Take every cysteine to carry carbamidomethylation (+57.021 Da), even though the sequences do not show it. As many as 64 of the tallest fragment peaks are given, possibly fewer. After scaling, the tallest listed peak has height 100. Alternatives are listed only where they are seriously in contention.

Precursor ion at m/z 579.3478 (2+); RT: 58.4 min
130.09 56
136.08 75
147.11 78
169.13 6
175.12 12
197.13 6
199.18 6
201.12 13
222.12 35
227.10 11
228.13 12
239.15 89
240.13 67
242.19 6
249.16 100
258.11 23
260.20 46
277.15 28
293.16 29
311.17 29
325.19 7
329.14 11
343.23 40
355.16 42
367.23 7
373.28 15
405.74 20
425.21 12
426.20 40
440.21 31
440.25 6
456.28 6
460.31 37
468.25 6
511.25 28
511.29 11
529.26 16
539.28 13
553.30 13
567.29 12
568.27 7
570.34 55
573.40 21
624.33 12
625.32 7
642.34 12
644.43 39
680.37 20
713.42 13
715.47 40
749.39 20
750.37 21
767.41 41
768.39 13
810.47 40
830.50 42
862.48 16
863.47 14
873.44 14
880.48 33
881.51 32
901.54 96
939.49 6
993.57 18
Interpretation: QKADAALSLLK [confident]
Error: -0.5 ppm | Matched intensity: 55% | Backbone bonds with an ion: 9 of 10 | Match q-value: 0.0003 | Protein match: Peroxisomal fatty acid beta-oxidation multifunctional protein (KK1_013290, A0A151TIU1) | Organism: Cajanus cajan | Order not shown by the fragments: Q1-K2
Explained peaks: y1 = 147.11 | y2 = 260.20 | y3 = 373.28 | y4 = 460.31 | y5 = 573.40 | y6 = 644.43 | y7 = 715.47 | y8 = 830.50 | y9 = 901.54 | y1-NH3 = 130.09 | y2-H2O = 242.19 | b2-H2O = 239.15 | b2-NH3 = 240.13 | b3-NH3 = 311.17 | b4-H2O = 425.21 | b4-NH3 = 426.20 | b6-H2O = 567.29 | b6-NH3 = 568.27 | b7-H2O = 680.37 | b8-H2O = 767.41 | b8-NH3 = 768.39 | b9-H2O = 880.48 | b10-H2O = 993.57 | parent-H2O 2+ = 570.34 | internal LS = 201.12 | internal ADA = 258.11 | internal ADAA = 329.14
Further peaks fit a co-eluting peptide: YIAPEQIPVK (2+, m/z 579.33): b2 = 277.15 | y3 = 343.23 | y6 = 713.42 | y7 = 810.47 | y8 = 881.51

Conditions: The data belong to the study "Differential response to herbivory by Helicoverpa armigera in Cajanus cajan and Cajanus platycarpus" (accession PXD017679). The sample was obtained from Cajanus cajan. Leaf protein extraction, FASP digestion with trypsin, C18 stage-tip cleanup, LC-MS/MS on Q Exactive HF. Recorded for this sample: material: leaf. The protease used was trypsin. MS instrument: Q Exactive HF.